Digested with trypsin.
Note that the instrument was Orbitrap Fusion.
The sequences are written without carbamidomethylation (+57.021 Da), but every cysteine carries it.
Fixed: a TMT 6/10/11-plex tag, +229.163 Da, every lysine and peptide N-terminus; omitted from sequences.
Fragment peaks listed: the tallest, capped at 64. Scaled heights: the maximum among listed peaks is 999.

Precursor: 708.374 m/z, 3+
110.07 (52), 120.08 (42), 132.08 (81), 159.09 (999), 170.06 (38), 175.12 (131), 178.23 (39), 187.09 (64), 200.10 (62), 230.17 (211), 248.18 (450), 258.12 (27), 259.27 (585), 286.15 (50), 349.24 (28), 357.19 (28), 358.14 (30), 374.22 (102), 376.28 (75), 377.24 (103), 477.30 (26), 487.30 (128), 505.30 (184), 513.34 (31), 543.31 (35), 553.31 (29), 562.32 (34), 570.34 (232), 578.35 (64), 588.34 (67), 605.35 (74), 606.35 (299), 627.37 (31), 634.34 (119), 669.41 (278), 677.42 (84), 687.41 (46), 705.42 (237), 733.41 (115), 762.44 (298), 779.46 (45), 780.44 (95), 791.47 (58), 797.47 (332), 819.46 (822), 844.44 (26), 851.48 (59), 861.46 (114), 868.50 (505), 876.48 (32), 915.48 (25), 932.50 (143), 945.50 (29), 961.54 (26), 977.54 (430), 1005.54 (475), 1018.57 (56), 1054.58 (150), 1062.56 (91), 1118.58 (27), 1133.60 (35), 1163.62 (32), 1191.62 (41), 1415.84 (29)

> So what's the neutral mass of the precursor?
The m/z less the proton mass (1.00728), all multiplied by 3, is 2122.100 Da.

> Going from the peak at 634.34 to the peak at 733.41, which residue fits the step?
The match is valine (V): gap 99.07, residue mass 99.07.

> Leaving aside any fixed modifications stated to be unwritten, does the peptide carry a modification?
Yes, it has oxidation on M12.

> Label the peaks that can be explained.
imm(W) = 159.09, b6 = 819.46, y8-CH4SO = 868.50, b7 = 1005.54, a7 = 977.54, y7-CH4SO = 797.47, b3 = 606.35, b5 = 762.44, y6-CH4SO = 669.41, b4 = 705.42, y5-CH4SO = 570.34, tag ion = 230.17, b2 = 505.30, y9-CH4SO = 1054.58, y8 = 932.50, y1 = 175.12, y4 = 487.30, y5 = 634.34, y6 = 733.41, y7 = 861.46, b1 = 377.24, y3 = 374.22, a4 = 677.42, b3-H2O = 588.34, a3 = 578.35, AQ internal = 200.10, a6 = 791.47, y2-NH3 = 286.15, b4-H2O = 687.41, imm(F) = 120.08, b8 = 1191.62, a8 = 1163.62, a1 = 349.24, y3-NH3 = 357.19, WA internal = 258.12, y9 = 1118.58, a2 = 477.30, y7-NH3 = 844.44, y8-NH3 = 915.48

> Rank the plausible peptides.
#1 FQTVGGWWAQVM(ox)LAQR [0.99]

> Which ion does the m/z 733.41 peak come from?
At m/z 733.41: y6, corresponding to the last 6 residues (VMLAQR), charge 1+.

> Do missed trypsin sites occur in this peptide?
It has none.

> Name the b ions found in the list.
b1, b2, b3, b4, b5, b6, b7 and b8.